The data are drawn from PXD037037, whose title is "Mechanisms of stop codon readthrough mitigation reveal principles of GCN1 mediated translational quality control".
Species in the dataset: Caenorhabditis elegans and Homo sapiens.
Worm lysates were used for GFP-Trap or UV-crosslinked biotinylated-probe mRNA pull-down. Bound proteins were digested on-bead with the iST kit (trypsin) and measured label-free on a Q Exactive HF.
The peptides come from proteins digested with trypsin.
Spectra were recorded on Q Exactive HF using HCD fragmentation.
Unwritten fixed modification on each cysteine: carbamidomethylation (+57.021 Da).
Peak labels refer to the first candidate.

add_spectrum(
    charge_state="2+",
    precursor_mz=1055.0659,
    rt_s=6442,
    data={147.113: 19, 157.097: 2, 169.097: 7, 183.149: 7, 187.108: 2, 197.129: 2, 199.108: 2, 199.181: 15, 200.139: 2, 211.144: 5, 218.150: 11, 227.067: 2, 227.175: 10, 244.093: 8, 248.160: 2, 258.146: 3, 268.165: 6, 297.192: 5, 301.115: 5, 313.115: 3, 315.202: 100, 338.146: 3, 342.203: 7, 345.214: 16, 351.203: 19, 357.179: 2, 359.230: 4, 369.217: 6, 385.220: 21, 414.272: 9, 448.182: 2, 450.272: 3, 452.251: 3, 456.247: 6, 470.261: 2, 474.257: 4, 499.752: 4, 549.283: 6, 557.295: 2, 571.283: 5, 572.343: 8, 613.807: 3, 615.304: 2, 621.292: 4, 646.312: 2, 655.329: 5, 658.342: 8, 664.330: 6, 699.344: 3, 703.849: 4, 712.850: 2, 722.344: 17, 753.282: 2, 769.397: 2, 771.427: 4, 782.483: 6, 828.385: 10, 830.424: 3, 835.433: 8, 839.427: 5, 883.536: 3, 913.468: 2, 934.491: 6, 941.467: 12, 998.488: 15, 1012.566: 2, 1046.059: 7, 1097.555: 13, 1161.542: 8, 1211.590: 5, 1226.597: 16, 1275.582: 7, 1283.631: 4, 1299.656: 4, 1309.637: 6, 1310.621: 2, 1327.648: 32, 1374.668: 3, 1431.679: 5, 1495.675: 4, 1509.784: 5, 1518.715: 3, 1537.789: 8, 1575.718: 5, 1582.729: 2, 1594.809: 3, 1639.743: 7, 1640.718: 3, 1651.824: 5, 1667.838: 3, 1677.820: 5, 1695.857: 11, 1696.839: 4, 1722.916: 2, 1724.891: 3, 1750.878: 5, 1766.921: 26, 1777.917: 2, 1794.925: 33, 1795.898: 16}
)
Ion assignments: y1 = 147.113 | y2 = 218.150 | y3 = 315.202 | y4 = 414.272 | y6 = 572.343 | y8 = 782.483 | y10 = 1012.566 | y17 = 1724.891 | b3 = 385.220 | b5 = 571.283 | b6 = 699.344 | b7 = 828.385 | b8 = 941.467 | b9 = 998.488 | b10 = 1097.555 | b10^2 = 549.283 | b11 = 1226.597 | b11^2 = 613.807 | b12 = 1327.648 | b12^2 = 664.330 | b13^2 = 712.850 | b14 = 1537.789 | b14^2 = 769.397 | b15 = 1594.809 | b16 = 1695.857 | b17 = 1794.925 | y2-H2O = 200.139 | y3-H2O = 297.192 | b12-H2O = 1309.637 | b12-NH3 = 1310.621 | b12-H2O^2 = 655.329 | b13-H2O^2 = 703.849 | b16-H2O^2 = 839.427 | a12 = 1299.656 | a14 = 1509.784 | a17 = 1766.921 | precursor-H2O^2 = 1046.059 | internal GV = 157.097 | internal PA = 169.097 | internal PI-CO = 183.149 | internal VP = 197.129 | internal TP = 199.108 | internal PI = 211.144 | internal GTV = 258.146 | internal PIG = 268.165
Candidates:
1. RLDGEQEIGVETPIGTVPAK, high
Chemical formula: C91H153N25O32; Calculated monoisotopic mass: 2108.1113 Da; Share of listed intensity explained: 62%; Cleavages seen: 16 of 19; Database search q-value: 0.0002; Measured neutral mass: 2108.117 Da
Probable co-eluting peptide: LLDQGSGYNYYITM[Oxidation]EPTK/2 at m/z 1055.00, with b2 = 227.175 | y2 = 248.160 | b3 = 342.203 | y3 = 345.214 | b4 = 470.261 | y4 = 474.257 | y5 = 621.292 | y6 = 722.344 | y9 = 1161.542 | y12 = 1495.675